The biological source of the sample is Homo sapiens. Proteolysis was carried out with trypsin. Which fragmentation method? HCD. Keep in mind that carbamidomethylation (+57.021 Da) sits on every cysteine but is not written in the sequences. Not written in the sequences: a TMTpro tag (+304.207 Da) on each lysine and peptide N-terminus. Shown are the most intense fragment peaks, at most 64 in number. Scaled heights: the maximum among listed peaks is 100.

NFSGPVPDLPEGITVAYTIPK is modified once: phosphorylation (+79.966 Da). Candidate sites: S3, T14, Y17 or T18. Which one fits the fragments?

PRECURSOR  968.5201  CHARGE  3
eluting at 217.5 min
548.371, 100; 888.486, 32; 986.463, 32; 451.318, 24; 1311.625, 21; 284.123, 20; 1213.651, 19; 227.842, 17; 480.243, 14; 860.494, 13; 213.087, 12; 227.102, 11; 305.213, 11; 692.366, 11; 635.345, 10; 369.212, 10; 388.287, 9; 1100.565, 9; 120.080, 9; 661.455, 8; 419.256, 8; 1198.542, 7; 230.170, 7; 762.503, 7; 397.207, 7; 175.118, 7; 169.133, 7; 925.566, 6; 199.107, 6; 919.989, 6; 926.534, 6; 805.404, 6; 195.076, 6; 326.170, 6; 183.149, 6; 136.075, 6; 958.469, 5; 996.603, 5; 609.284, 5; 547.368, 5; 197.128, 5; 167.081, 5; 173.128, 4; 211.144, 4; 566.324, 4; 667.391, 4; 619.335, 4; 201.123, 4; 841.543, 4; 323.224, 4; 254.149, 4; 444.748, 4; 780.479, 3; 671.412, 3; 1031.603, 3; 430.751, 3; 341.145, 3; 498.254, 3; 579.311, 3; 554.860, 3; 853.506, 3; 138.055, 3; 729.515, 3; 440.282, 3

The modification is on S3: NFS(ph)GPVPDLPEGITVAYTIPK. A modification at S3 accounts for b6 at 986.463, b8 at 1198.542 and b9 at 1311.625, whereas one at T14 does not. Ion(s) b6 at 986.463, b8 at 1198.542 and b9 at 1311.625: match for S3, no match for Y17. The observation of b6 at 986.463, b8 at 1198.542 and b9 at 1311.625 is consistent with S3 and inconsistent with T18.

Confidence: 99%
Matched peaks: 451.318 = y1, 548.371 = y2, 661.455 = y3, 762.503 = y4, 925.566 = y5, 996.603 = y6, 853.506 = y13++, 419.256 = b1, 566.324 = b2, 986.463 = b6, 1198.542 = b8, 1311.625 = b9, 635.345 = b3-H3PO4, 692.366 = b4-H3PO4, 888.486 = b6-H3PO4, 1100.565 = b8-H3PO4, 1213.651 = b9-H3PO4, 958.469 = a6, 169.133 = int(PV-CO), 173.128 = int(TV-CO), 183.149 = int(LP-CO), 197.128 = int(PV), 199.107 = int(PE-CO), 201.123 = int(TV), 211.144 = int(LP), 213.087 = int(PD), 227.102 = int(PE), 254.149 = int(GPV), 284.123 = int(PEG), 326.170 = int(PDL), 397.207 = int(LPEG), 498.254 = int(PEGIT), 609.284 = int(PDLPEG), 120.080 = Imm-F, 136.075 = Imm-Y, 305.213 = intact tag